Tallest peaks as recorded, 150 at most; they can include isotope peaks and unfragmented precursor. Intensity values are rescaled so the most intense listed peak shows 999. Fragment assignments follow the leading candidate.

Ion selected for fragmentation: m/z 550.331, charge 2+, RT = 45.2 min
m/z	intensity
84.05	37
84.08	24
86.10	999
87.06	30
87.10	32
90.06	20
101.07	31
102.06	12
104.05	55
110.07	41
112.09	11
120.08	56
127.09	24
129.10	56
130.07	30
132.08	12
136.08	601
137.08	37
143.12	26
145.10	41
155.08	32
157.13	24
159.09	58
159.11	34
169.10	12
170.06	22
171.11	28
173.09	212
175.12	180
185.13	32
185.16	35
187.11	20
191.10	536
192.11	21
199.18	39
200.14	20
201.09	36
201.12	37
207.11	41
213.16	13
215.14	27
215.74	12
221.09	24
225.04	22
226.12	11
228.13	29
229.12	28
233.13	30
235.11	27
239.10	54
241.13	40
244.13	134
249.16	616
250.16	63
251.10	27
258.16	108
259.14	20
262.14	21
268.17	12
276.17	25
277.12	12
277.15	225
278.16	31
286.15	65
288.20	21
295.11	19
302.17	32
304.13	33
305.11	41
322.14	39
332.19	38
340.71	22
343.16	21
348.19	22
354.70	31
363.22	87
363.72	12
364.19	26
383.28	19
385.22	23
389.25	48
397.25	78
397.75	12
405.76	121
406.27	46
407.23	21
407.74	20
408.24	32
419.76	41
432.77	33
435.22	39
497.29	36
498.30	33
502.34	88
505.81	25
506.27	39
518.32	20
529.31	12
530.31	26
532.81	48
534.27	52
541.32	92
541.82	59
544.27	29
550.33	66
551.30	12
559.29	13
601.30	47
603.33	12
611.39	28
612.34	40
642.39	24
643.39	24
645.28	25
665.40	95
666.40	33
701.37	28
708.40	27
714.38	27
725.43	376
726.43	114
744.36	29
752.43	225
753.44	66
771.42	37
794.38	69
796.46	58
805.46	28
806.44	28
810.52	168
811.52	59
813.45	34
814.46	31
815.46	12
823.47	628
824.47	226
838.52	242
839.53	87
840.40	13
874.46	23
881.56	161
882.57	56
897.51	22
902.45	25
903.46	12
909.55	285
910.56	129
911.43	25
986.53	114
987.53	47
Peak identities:
90.06	y(1) +A
191.10	y(2) +T
262.14	y(3) +A
383.28	b(3) +LLR
611.39	b(5) +DL
725.43	b(6) +N
363.22	b(6)++
838.52	b(7) +L
419.76	b(7)++
909.55	b(8) +A
505.81	b(9)++ +T
173.09	y(2)-H2O
244.13	y(3)-H2O
354.70	b(6)-NH3++
497.29	b(9)-NH3++
199.18	a(2)
810.52	a(7)
881.56	a(8)
541.32	precursor-H2O++
343.16	int. DLN
385.22	int. LRD
498.30	int. LRDL
86.10	imm L/I
87.06	imm N
112.09	imm R-NH3
87.10	imm L/I isotope
192.11	y(2) isotope
541.82	precursor-H2O++ isotope
726.43	b(6) isotope
811.52	a(7) isotope
839.53	b(7) isotope
882.57	a(8) isotope
910.56	b(8) isotope
Call: LLRDLNLATA
Probability correct: 0.85
Theoretical neutral mass: 1098.6397 Da
Backbone bonds with an ion: 6 of 9
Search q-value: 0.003
Organism: Frankia alni
Precursor neutral mass: 1098.647 Da
Residues whose order the peaks leave open: L1-R3, D4-L5
Probably co-isolated: LYASYLITR (2+), giving y(1) 175.12, y(2) 276.17, b(2) 277.15, b(3) 348.19, y(3) 389.25, y(4) 502.34, y(5) 665.40, y(6) 752.43, y(7) 823.47, y(8) 986.53

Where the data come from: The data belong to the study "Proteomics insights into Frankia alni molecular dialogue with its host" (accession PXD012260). The sample material stems from Frankia alni ACN14a. Sample conditions: strain: ACN14a. Digest: trypsin. Measured on Q Exactive.